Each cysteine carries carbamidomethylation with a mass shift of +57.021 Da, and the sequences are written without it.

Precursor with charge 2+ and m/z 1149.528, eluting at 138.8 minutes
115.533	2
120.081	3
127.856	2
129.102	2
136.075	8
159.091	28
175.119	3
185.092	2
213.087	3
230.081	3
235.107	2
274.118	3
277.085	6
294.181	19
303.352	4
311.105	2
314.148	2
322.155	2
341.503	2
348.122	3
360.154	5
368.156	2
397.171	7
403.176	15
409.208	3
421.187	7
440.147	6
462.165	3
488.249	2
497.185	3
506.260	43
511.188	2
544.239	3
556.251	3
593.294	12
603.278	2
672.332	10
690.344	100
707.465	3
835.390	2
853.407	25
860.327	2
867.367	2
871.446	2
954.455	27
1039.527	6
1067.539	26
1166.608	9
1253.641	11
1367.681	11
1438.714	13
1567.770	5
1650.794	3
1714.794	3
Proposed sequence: FSWYM(ox)EANSVITYPSPDFK - 99%
Elemental formula: C108H148N22O32S
Monoisotopic mass: 2297.0351 Da
Order taken from the database: F1-S2, F18-K19
Peaks accounted for:
- y2, 294.181
- y3, 409.208
- y4, 506.260
- y5, 593.294
- y6, 690.344
- y7, 853.407
- y8, 954.455
- y9, 1067.539
- y10, 1166.608
- y11, 1253.641
- y12, 1367.681
- y13, 1438.714
- y14, 1567.770
- y15, 1714.794
- b2, 235.107
- b3, 421.187
- b6, 860.327
- y1-H2O, 129.102
- y4-H2O, 488.249
- y6-H2O, 672.332
- y7-H2O, 835.390
- y15-CH4SO, 1650.794
- b3-H2O, 403.176
- b7-CH4SO, 867.367
- PS internal, 185.092
- PD internal, 213.087
- SW internal, 274.118
- M(ox)E internal, 277.085
- YM(ox) internal, 311.105
- M(ox)EA internal, 348.122
- PDF internal, 360.154
- PSPD internal, 397.171
- YM(ox)E internal, 440.147
- M(ox)EAN internal, 462.165
- WYM(ox) internal, 497.185
- YM(ox)EA internal, 511.188
- PSPDF internal, 544.239
- imm F, 120.081
- imm Y, 136.075
- imm W, 159.091

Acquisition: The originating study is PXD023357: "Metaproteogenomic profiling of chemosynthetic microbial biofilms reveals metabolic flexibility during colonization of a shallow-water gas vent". Recorded for this sample: organism: microbial mat metagenome (Epsilon- and Gammaproteobacteria); material: filamentous microbial biofilm; setting: shallow-water marine gas vent, about 3 m depth; extract: total protein, Laemmli buffer and urea, in-gel trypsin digest; method: label-free nanoLC-MS/MS, C18, Q Exactive HF, data-dependent acquisition. Enzyme used for proteolysis: trypsin.